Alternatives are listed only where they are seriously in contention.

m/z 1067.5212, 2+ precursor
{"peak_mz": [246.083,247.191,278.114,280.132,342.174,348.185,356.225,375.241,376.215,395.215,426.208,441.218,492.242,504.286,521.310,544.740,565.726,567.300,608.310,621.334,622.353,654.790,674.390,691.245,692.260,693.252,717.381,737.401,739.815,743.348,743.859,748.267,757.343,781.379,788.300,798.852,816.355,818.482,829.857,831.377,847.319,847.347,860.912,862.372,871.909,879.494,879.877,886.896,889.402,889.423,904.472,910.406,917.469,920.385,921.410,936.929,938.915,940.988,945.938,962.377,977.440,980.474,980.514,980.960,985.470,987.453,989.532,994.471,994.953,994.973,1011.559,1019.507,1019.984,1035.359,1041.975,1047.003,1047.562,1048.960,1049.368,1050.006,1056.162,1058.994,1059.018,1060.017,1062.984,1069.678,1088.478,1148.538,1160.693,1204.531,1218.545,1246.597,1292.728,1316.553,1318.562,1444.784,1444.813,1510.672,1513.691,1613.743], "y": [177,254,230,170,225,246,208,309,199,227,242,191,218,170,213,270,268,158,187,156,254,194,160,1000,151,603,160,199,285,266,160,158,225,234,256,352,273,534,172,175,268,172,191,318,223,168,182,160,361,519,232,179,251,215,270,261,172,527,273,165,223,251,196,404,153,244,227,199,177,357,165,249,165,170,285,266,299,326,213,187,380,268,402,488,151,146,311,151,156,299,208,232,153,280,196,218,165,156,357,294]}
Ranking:
#1 SRGDC(cam)DGVQINNPVTFQVK	99%
Precursor mass error: +0.3 ppm; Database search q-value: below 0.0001; Neutral mass: 2133.028 Da; Order taken from the database: S1-R2, G3-D6, Q9-I10, P13-V14, F16-V18
Peak labels: 521.310 y4; 622.353 y5; 818.482 y7; 945.938 y17^2; 691.245 b6; 748.267 b7; 847.347 b8; 1088.478 b10; 544.740 b10^2; 1316.553 b12; 1613.743 b15; 994.471 b18^2; 504.286 y4-NH3; 798.852 b15-NH3^2; 871.909 b16-H2O^2; 985.470 b18-H2O^2; 1059.018 parent-NH3^2; 994.973 b18^2 iso1

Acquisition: This sample is of Mus musculus origin. Sample conditions: material: spleen macrophages; health: beta-thalassemia; genotype: Hbbth3/+ (heterozygous beta1/beta2 globin deletion). Digestion enzyme: trypsin. Source instrument: timsTOF Pro 2.